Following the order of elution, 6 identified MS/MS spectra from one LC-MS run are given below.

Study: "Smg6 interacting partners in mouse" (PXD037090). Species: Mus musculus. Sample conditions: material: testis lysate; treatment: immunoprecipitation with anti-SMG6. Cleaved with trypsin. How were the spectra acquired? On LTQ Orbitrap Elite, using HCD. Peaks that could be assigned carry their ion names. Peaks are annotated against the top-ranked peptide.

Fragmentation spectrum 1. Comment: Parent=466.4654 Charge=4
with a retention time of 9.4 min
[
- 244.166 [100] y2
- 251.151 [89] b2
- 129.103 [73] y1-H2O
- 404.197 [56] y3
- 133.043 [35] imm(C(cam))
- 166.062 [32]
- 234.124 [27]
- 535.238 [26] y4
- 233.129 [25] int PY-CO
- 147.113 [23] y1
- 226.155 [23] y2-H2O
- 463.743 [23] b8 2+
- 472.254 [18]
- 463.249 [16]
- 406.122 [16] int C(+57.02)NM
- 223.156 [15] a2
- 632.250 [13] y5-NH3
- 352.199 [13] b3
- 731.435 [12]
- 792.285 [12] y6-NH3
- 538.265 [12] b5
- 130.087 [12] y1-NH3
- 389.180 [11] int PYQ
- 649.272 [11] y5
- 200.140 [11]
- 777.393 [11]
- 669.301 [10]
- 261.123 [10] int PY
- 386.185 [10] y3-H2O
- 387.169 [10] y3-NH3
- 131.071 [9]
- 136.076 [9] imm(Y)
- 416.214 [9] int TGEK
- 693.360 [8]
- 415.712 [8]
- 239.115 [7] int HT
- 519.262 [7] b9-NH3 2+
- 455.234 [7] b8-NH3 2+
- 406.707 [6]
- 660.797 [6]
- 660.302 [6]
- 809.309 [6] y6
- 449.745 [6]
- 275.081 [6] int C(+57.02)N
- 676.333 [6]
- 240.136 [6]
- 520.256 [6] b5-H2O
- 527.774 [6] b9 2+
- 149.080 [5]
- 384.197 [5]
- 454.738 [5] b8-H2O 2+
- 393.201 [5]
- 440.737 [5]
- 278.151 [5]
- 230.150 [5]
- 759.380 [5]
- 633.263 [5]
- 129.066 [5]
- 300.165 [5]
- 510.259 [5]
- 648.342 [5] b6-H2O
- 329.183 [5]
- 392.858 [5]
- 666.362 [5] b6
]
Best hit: IHTGEKPYQC(+57.02)NMC(+57.02)PK (near certain)
Modifications: carbamidomethylation on C10 and carbamidomethylation on C13; Chemical formula: C78H123N23O24S3; Matched intensity: 72%; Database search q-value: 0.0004

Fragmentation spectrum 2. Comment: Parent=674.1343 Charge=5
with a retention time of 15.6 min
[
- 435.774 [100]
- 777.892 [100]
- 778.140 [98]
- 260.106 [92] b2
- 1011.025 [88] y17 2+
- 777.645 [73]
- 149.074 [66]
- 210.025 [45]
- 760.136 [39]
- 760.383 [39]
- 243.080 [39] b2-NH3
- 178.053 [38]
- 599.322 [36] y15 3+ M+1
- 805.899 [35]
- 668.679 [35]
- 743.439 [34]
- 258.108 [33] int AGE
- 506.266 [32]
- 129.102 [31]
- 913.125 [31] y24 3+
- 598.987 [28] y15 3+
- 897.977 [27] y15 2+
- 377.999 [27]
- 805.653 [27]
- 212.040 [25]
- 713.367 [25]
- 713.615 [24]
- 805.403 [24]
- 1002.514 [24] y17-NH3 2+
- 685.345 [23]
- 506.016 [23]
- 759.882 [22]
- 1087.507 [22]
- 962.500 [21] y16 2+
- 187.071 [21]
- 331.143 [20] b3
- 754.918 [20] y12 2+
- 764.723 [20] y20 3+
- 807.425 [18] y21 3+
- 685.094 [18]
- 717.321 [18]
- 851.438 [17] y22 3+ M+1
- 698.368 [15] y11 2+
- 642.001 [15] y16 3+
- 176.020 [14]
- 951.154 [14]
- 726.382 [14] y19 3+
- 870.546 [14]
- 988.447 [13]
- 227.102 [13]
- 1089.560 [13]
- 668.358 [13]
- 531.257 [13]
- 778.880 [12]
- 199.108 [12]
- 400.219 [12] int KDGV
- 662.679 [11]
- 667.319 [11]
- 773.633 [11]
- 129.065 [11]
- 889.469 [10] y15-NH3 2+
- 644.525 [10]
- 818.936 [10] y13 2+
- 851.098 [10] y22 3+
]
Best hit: MQAGEIGEMKDGVPEGTQLQAHRNPTYRPR (very likely)
Modifications: none; Chemical formula: C141H228N46O46S2; Matched intensity: 32%; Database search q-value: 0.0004

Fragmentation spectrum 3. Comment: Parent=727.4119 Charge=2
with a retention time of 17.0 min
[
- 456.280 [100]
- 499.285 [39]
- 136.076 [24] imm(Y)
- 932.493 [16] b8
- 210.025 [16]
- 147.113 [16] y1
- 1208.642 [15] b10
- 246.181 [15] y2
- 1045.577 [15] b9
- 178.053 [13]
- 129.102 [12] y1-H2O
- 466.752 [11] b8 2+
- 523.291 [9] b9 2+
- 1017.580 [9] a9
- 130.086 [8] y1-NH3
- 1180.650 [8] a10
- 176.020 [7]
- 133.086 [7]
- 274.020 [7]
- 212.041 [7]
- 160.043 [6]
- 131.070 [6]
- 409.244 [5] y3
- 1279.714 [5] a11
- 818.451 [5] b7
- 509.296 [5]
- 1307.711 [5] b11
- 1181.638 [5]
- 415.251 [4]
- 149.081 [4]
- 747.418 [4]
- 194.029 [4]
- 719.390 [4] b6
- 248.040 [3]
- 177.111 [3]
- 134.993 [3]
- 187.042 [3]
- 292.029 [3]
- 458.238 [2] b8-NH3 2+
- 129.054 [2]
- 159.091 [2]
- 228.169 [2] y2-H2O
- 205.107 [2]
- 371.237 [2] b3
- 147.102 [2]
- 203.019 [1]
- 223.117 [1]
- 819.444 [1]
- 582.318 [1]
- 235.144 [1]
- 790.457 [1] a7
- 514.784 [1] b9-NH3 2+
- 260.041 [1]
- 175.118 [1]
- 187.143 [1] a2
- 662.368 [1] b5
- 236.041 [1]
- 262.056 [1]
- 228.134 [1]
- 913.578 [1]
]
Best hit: ITRYQGVNLYVK (near certain)
Modifications: none; Chemical formula: C67H108N18O18; Matched intensity: 41%; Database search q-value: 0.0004

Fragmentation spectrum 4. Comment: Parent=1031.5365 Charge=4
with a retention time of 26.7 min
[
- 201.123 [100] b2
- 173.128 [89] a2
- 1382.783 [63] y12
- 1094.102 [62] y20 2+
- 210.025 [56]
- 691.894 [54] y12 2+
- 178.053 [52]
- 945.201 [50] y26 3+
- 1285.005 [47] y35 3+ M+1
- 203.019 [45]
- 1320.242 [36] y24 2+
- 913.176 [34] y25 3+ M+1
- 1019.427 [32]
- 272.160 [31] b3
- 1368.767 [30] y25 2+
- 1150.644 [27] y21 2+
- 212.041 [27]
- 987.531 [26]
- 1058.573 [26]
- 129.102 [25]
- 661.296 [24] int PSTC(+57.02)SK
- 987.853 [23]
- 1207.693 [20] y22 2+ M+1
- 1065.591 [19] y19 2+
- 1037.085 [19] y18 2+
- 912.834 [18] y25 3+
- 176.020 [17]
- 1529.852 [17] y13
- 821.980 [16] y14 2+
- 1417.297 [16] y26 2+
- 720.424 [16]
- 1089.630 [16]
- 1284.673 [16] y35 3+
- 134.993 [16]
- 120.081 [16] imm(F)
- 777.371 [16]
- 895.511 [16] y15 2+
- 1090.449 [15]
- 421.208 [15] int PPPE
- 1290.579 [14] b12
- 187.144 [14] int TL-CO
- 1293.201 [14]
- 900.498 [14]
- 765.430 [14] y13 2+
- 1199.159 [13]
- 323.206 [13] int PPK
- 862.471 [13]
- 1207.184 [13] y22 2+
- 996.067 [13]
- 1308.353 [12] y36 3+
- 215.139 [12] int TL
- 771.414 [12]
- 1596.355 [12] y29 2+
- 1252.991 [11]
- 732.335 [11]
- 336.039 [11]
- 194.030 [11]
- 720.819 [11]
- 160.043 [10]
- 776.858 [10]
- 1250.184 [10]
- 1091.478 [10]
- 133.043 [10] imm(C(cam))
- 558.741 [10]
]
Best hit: TVAPSTC(+57.02)SKPTC(+57.02)PPPELLGGPSVFIFPPKPKDTLMISR (very likely)
Modifications: carbamidomethylation on C7 and carbamidomethylation on C12; Chemical formula: C186H300N46O53S3; Matched intensity: 62%; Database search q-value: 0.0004

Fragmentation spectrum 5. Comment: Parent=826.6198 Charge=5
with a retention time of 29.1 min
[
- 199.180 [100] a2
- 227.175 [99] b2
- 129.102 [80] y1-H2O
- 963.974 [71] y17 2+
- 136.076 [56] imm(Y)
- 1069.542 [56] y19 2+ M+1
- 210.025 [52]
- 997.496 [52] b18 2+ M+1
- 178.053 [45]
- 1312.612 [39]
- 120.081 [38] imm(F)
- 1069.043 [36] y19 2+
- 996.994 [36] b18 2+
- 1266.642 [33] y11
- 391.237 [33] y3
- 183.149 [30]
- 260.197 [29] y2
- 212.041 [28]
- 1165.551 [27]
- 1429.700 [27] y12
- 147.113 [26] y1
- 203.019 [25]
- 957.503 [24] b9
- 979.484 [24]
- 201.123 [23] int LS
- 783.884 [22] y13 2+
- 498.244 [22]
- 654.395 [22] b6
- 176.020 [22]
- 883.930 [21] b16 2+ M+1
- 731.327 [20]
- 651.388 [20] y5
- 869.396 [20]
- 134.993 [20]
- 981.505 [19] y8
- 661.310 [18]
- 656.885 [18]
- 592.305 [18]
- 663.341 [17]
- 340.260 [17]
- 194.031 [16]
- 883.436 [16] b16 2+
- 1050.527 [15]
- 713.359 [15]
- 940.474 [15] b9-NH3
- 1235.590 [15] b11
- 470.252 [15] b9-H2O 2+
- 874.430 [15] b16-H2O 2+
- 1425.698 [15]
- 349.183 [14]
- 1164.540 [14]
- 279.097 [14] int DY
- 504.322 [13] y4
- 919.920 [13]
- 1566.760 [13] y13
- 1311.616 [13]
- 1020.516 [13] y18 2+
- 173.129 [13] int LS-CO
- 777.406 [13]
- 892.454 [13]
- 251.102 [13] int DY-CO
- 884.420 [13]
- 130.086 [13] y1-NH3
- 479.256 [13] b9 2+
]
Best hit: LIKNNASTDYDLSDKSINPLGGFVHYGEVTNDFIMLK (very likely)
Modifications: none; Chemical formula: C185H286N46O59S; Matched intensity: 64%; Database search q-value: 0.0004

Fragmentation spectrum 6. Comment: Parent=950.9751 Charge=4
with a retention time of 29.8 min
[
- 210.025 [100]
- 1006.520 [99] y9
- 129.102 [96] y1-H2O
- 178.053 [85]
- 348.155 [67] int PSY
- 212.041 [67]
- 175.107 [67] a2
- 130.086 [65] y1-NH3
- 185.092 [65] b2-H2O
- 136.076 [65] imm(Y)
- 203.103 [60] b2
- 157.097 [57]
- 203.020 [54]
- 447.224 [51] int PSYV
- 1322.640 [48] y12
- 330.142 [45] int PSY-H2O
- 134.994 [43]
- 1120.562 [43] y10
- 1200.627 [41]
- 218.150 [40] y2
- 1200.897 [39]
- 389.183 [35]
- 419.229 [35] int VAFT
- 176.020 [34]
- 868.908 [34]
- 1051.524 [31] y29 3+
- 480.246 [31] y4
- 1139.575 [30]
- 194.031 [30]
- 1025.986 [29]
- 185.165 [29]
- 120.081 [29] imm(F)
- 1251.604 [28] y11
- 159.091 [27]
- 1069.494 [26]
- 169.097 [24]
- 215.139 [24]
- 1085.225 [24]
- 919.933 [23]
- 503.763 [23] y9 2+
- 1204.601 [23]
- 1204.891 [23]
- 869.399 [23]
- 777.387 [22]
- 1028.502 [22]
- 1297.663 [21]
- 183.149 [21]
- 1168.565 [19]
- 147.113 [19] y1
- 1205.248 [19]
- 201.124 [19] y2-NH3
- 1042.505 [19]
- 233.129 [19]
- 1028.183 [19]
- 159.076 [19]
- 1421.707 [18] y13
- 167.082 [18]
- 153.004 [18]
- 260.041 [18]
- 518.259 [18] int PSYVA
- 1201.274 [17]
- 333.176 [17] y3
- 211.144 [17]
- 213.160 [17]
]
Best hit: TTPSYVAFTDTERLIGDAAKNQVAMNPTNTIFDAK (very likely)
Modifications: none; Chemical formula: C166H262N44O56S; Matched intensity: 47%; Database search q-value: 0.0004